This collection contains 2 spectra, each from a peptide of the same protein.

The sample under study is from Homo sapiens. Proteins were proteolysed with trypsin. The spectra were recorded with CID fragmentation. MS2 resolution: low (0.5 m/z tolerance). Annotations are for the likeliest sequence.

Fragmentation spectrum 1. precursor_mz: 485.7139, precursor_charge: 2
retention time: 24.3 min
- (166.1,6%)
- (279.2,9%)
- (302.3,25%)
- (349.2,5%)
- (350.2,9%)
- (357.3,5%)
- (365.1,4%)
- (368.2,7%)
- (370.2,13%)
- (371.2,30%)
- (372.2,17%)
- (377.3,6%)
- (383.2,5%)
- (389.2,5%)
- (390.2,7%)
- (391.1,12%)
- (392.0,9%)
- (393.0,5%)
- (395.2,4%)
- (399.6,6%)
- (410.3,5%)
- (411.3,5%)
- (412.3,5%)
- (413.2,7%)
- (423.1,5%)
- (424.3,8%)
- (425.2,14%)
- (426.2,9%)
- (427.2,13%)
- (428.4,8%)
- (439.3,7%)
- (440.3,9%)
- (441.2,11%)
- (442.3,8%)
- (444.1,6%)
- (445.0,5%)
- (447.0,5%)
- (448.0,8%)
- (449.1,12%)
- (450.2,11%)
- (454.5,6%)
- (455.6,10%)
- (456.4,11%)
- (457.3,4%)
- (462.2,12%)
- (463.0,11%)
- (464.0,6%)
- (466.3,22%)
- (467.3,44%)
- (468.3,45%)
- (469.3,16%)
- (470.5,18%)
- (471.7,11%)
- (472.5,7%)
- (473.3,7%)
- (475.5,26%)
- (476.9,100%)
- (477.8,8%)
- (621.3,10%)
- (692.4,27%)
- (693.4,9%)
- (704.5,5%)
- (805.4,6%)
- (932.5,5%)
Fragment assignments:
377.3  y3 +SDR
621.3  y5 +ED
692.4  y6 +A
805.4  y7 +I
166.1  b1 +(+27.99)-H
279.2  b2 +I
350.2  b3 +A
476.9  prec-H2O^2
693.4  y6 iso1
Interpretation: (+27.99)-HIAEDSDR
Confidence: 85%
Lower-ranked matches: -

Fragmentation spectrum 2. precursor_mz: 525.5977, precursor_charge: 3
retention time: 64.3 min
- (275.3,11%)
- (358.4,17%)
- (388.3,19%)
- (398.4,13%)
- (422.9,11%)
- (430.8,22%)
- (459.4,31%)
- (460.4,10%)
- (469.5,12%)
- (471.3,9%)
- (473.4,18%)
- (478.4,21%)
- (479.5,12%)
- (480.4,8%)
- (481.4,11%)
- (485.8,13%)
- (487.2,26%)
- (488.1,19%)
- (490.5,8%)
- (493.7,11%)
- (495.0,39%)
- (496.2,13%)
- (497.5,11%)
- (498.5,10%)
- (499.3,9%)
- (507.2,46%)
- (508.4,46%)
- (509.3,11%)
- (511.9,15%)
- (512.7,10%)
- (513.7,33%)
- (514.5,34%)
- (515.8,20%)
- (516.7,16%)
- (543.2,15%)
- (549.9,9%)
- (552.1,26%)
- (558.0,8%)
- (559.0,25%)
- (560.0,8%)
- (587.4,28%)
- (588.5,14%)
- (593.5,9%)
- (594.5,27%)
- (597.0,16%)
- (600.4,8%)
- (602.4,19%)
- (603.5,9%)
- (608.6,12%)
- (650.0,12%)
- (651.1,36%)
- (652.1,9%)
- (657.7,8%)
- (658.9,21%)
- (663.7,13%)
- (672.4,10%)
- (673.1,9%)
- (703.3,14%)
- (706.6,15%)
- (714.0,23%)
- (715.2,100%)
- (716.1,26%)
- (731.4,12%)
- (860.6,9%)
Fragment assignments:
275.3  y2 +QK
388.3  y3 +L
459.4  y4 +A
587.4  y5 +Q
358.4  y6^2 +Q
422.9  y7^2 +E
487.2  y8^2 +E
552.1  y9^2 +E
608.6  y10^2 +L
672.4  y11^2 +Q
602.4  b5
731.4  b6 +E
430.8  b7^2 +E
495.0  b8^2 +Q
559.0  b9^2 +Q
594.5  b10^2 +A
651.1  b11^2 +L
715.2  b12^2 +Q
460.4  y4 iso1
588.5  y5 iso1
603.5  b5 iso1
Interpretation: CKQLEEEQQALQK
Confidence: 99%
Lower-ranked matches: -

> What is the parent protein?
Tropomyosin beta chain (TPM2, P07951).

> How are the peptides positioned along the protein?
CKQLEEEQQALQK (36-48), HIAEDSDR (153-160).

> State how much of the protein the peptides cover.
Coverage 7% (21/284 residues).